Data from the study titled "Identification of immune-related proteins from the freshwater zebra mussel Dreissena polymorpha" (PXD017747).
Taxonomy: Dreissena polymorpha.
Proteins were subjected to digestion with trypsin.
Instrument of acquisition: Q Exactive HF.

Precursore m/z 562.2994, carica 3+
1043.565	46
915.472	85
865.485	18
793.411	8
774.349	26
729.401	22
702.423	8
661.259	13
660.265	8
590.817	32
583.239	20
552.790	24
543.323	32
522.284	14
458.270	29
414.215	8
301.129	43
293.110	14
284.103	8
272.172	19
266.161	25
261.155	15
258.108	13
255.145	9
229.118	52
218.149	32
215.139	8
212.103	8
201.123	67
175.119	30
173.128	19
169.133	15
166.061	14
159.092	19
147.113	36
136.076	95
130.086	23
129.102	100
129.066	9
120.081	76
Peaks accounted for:
y1 +R	175.119
y2 +P	272.172
y5 +GTI	543.323
y6 +W	729.401
y8 +GE	915.472
y9 +K	1043.565
y9++	522.284
y10++ +H	590.817
y13++ +EIY	793.411
b2 +VE	229.118
y2-NH3	255.145
a2	201.123
internal-TI	215.139
internal-HK	266.161
internal-YH	301.129
internal-IYH	414.215
immonium Y	136.076
immonium W	159.092
Matches:
* VEIYHKGEWGTIPR (prob. 99%)
Calculated mass: 1683.8733 Da
Intensity explained: 54%
Precursor neutral mass: 1683.876 Da
Order not fixed by the main ion series: I3-Y4, G7-E8, G10-I12